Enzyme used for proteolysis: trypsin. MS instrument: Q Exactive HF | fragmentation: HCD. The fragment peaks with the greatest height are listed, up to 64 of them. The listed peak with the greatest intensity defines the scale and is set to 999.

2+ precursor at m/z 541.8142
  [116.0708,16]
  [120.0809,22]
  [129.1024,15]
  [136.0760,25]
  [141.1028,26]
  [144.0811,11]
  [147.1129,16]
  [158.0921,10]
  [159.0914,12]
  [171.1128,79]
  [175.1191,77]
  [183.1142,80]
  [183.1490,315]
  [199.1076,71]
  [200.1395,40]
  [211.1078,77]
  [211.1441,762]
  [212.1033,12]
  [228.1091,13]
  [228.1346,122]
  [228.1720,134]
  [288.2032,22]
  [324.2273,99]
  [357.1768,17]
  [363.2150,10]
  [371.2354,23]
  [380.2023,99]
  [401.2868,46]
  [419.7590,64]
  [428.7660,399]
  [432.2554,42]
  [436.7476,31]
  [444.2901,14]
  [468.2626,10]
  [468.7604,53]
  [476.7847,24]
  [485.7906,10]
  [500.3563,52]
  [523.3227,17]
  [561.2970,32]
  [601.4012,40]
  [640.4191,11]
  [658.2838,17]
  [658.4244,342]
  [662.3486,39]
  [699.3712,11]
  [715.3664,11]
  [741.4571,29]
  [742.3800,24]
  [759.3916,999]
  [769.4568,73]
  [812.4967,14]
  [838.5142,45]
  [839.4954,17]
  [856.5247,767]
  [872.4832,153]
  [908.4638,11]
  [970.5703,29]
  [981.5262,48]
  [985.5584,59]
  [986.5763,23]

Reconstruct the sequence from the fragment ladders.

The precursor is at m/z 541.8142, its charge is 2+, and its neutral mass is 1081.614 Da.

y ladder, starting at 19.018 for water plus a proton, read from the C-terminus:
y1 175.1191: +156.1013 = R
y2 288.2032: +113.0841 = L/I
y4 432.2554: +144.0522 = possibly G + S
y5 561.2970: +129.0416 = E
y6 662.3486: +101.0516 = T
y7 759.3916: +97.0430 = P
y8 872.4832: +113.0916 = L/I
y9 985.5584: +113.0752 = L/I
What remains between the final y ion and the whole peptide (MH+)? 97.06 = P

b series, N-terminal residue first, counted from a proton (1.007):
b2 211.1441: +210.1368 = possibly L/I + P
b3 324.2273: +113.0832 = L/I

Together the steps give PLLPTE[144.0522 Da]LR, with each open stretch written as its mass. Read L as L or I.

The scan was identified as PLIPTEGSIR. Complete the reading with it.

GS accounts for the 144.0522 gap (calc. 144.053).
Whole peptide: calculated 1081.613 Da, measured 1081.614.

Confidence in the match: 0.99
Peak identities: 158.0921 y1-NH3; 171.1128 int(PT-CO); 175.1191 y1; 183.1490 a2; 199.1076 int(PT); 211.1441 b2; 288.2032 y2; 324.2273 b3; 380.2023 y7++; 432.2554 y4; 436.7476 y8++; 561.2970 y5; 662.3486 y6; 742.3800 y7-NH3; 759.3916 y7; 872.4832 y8; 985.5584 y9